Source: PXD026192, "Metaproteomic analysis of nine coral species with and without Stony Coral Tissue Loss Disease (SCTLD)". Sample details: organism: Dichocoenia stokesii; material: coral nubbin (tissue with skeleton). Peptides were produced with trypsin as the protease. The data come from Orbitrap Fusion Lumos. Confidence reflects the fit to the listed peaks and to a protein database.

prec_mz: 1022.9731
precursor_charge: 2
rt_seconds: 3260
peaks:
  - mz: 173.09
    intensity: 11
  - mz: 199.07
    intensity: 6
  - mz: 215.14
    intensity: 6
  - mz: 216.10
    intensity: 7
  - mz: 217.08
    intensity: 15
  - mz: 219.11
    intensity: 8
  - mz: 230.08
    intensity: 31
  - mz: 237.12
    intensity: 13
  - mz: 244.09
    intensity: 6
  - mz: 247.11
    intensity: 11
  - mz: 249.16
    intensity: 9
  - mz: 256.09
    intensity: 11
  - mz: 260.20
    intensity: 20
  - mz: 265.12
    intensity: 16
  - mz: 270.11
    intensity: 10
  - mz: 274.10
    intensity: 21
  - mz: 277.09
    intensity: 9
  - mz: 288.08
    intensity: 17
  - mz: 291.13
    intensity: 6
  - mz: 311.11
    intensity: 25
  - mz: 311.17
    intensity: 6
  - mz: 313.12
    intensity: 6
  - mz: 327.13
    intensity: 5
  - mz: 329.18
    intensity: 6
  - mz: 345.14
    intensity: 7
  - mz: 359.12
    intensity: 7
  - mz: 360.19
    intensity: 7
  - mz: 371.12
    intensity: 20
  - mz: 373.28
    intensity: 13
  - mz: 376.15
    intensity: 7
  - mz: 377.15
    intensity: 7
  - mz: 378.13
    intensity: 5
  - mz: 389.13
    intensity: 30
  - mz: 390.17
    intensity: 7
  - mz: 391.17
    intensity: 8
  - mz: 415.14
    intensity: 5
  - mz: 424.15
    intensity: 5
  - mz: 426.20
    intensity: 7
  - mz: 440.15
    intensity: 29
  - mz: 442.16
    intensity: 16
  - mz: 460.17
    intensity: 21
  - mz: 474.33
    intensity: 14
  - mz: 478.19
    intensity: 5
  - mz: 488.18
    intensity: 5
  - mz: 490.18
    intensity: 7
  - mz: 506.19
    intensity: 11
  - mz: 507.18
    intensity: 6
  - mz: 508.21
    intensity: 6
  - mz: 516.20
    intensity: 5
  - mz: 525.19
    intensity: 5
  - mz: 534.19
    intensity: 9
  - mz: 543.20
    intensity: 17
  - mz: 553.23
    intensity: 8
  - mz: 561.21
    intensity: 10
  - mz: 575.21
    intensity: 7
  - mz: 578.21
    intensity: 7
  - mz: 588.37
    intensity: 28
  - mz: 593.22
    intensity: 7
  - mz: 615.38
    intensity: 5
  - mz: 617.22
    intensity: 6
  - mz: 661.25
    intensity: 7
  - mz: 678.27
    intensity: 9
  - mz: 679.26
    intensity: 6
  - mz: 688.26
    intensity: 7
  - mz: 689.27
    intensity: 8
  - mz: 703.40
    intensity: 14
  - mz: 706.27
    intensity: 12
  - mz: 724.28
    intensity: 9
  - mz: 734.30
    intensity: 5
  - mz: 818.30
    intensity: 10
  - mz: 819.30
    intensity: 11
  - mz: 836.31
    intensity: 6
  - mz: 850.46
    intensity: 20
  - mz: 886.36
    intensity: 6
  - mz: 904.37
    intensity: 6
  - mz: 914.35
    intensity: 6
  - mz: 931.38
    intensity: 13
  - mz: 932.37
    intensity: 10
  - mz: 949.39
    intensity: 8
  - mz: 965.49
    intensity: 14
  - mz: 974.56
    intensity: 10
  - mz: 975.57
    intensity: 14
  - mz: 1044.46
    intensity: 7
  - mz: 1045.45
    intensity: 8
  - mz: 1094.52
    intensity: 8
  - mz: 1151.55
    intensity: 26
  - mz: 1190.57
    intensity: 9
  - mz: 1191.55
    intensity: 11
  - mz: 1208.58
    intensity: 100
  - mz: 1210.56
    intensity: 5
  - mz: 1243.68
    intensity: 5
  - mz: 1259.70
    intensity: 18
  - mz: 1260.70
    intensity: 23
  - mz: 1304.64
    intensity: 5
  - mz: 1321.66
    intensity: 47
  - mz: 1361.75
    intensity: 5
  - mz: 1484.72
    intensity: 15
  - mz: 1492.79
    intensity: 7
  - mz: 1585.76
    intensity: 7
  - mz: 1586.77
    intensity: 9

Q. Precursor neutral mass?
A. Result 2043.932 Da; calc: (m/z − 1.00728) × 2.

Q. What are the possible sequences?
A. ATN(deam)GDTYLGGEDFDNTLLK
How sure: 98%
Lower-ranked matches: none

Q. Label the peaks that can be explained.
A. 173.09 is b2; 244.09 is internal-GGE; 256.09 is internal-TN(deam)G-H2O; 260.20 is y2; 270.11 is b3-H2O; 274.10 is internal-TN(deam)G; 288.08 is internal-N(deam)GD; 311.17 is internal-NTL-H2O; 327.13 is b4-H2O; 329.18 is internal-NTL; 345.14 is b4; 359.12 is internal-GGED; 373.28 is y3; 377.15 is internal-FDN; 378.13 is internal-DFD; 389.13 is internal-TN(deam)GD; 442.16 is b5-H2O; 460.17 is b5; 474.33 is y4; 543.20 is b6-H2O; 561.21 is b6; 588.37 is y5; 703.40 is y6; 706.27 is b7-H2O; 724.28 is b7; 850.46 is y7; 965.49 is y8; 1094.52 is y9; 1151.55 is y10; 1190.57 is y11-H2O; 1191.55 is y11-NH3; 1208.58 is y11; 1304.64 is y12-NH3; 1321.66 is y12; 1484.72 is y13; 1585.76 is y14; 1586.77 is y14 13C

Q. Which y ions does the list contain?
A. y2, y3, y4, y5, y6, y7, y8, y9, y10, y11, y12, y13 and y14.

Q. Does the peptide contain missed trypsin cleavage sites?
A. No.

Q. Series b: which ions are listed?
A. b2, b4, b5, b6 and b7.

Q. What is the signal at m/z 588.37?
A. Peak m/z 588.37 -> y5: the last 5 residues (NTLLK), charge 1+.